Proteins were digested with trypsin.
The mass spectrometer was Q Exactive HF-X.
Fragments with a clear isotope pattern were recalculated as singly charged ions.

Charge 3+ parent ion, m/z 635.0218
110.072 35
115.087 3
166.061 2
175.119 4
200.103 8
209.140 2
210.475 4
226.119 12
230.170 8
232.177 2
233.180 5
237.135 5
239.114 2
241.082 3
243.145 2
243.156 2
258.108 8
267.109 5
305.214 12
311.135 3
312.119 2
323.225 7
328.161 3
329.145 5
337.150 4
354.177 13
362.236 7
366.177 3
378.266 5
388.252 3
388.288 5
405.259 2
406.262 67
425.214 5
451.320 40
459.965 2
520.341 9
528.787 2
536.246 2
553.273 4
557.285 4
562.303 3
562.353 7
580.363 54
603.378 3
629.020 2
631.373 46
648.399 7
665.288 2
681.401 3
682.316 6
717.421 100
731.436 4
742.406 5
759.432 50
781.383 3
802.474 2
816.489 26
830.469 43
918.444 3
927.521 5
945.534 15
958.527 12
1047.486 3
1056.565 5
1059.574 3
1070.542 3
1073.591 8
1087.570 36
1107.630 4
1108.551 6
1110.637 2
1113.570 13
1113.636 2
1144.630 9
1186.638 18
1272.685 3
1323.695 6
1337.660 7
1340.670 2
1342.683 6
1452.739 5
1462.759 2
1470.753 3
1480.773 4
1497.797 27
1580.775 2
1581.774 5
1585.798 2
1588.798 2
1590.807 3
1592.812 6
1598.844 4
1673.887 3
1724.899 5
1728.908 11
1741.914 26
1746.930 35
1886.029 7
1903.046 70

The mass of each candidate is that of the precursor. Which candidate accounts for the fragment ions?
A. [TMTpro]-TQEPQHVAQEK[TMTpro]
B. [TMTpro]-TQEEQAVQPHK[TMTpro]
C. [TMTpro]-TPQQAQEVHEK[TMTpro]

C, [TMTpro]-TPQQAQEVHEK[TMTpro]. Matched b and y ions: 6 for A, 4 for B and 18 for C.

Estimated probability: 0.99
Fragment ions:
immonium H: 110.072
internal-QA: 200.103
internal-VH-CO: 209.140
internal-PQ: 226.119
internal-VH: 237.135
internal-HE-CO: 239.114
internal-QE: 258.108
internal-HE: 267.109
whole tag: 305.214
internal-AQE-H2O: 311.135
internal-QQA: 328.161
internal-AQE: 329.145
internal-PQQ: 354.177
internal-EVH: 366.177
a1: 378.266
b1: 406.262
internal-PQQA: 425.214
y1: 451.320
y6-NH3++: 528.787
internal-PQQAQ: 553.273
y2-H2O: 562.353
y2: 580.363
a3: 603.378
precursor-H2O+++: 629.020
b3: 631.373
internal-PQQAQE: 682.316
y3: 717.421
a4: 731.436
b4-NH3: 742.406
b4: 759.432
a5: 802.474
y4: 816.489
b5: 830.469
y5-H2O: 927.521
y5: 945.534
b6: 958.527
y6-NH3: 1056.565
a7: 1059.574
b7-NH3: 1070.542
y6: 1073.591
b7: 1087.570
y7: 1144.630
b8: 1186.638
y8: 1272.685
b9: 1323.695
b10: 1452.739
y10-NH3: 1480.773
y10: 1497.797
precursor: 1903.046